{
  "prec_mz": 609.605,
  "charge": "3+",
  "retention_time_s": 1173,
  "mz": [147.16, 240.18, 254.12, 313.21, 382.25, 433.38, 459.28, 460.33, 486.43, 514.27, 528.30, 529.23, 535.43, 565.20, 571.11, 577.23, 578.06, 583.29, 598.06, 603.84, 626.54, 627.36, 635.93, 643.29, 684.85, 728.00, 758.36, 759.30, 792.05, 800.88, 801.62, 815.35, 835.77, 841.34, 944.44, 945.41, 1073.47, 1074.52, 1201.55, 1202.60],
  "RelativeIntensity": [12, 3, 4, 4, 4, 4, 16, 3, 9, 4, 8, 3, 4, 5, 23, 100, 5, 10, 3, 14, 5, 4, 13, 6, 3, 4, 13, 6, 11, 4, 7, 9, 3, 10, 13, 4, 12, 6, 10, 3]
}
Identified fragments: 147.16 [y1] | 459.28 [y4] | 535.43 [y9^2] | 835.77 [y14^2] | 254.12 [b2] | 514.27 [b4] | 643.29 [b5] | 758.36 [b6] | 815.35 [b7] | 944.44 [b8] | 1073.47 [b9] | 1201.55 [b10] | 841.34 [b14^2] | 433.38 [y7-H2O^2] | 486.43 [y9-H3PO4^2] | 635.93 [b11-H3PO4^2] | 728.00 [b13-H3PO4^2] | 792.05 [b14-H3PO4^2] | 528.30 [y5-H3PO4 or b9-H2O^2] | 577.23 [parent-H3PO4^3] | 603.84 [parent-H2O^3] | 460.33 [y4 isotope] | 759.30 [b6 isotope] | 945.41 [b8 isotope] | 1074.52 [b9 isotope] | 1202.60 [b10 isotope]
Suggested sequence: RPMEEDGEEKS(ph)PSKK
Certainty: 0.98
Not ruled out: none close
Modified residues: phosphorylation on S11; Chemical formula: C71H120N21O31PS; Theoretical neutral mass: 1825.7917 Da; Backbone bonds with an ion: 11 of 14

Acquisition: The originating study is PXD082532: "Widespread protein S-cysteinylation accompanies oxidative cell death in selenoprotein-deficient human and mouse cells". Species listed for the study: Homo sapiens and Mus musculus. Sample conditions: extract: in-gel tryptic digest. Protein cleavage by trypsin. Measured on Orbitrap Fusion Lumos (HCD). Fragments were measured at unit resolution, so match them within 0.5 m/z.